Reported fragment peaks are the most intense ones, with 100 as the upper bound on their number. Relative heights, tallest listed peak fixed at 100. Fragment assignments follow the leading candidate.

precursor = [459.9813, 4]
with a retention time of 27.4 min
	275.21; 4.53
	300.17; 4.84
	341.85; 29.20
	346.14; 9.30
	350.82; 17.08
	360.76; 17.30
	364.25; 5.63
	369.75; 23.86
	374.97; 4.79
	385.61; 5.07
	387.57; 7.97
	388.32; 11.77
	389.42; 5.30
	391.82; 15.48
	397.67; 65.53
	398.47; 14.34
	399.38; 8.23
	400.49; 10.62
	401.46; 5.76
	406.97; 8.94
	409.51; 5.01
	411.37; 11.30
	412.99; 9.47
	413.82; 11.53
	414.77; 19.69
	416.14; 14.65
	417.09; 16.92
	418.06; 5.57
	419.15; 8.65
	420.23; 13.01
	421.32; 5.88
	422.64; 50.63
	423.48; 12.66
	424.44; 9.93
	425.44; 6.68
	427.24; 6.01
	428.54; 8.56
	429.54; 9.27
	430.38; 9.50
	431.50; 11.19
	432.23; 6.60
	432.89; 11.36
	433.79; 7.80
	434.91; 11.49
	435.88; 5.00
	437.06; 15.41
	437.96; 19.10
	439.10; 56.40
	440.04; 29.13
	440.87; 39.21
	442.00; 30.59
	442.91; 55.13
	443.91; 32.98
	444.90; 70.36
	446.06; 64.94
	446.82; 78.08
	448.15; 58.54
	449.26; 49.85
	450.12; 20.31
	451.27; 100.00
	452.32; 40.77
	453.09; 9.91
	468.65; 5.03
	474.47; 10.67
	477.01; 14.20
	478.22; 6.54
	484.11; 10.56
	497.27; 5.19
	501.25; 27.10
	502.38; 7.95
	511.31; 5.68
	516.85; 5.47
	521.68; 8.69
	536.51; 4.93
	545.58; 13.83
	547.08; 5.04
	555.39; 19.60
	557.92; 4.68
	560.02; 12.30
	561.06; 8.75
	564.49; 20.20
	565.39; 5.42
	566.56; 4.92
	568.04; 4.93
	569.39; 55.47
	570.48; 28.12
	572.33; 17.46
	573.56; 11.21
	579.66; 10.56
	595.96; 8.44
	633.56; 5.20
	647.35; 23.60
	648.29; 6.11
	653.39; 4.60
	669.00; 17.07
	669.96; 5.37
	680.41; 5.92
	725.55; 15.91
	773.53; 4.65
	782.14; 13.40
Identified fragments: 275.21 [y(2) +QK]; 388.32 [y(3) +I]; 572.33 [y(5) +AL]; 477.01 [y(8)^2+ +DHQ]; 545.58 [y(9)^2+ +H]; 595.96 [y(10)^2+ +T]; 397.67 [y(10)^3+]; 440.87 [y(11)^3+ +E]; 647.35 [b(5)]; 569.39 [b(9)^2+]; 422.64 [b(10)^3+ +Q]; 669.00 [b(11)^2+ +A]; 725.55 [b(12)^2+ +L]; 782.14 [b(13)^2+ +I]; 648.29 [b(5) M+1]
Possible peptides:
1. MRETETHDHQALIQK, high, 99%
Modifications: none
Chemical formula: C76H125N25O26S
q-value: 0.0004
Measured neutral mass: 1835.896 Da
Order not shown by the fragments: M1-T4, D8-H9, Q14-K15

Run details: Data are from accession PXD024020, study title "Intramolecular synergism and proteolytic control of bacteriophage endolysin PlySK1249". Organisms in this study: Streptococcus agalactiae FSL S3-026 and Streptococcus dysgalactiae subsp. equisimilis SK1249. The digestion used trypsin. MS2 resolution: low (0.5 m/z tolerance).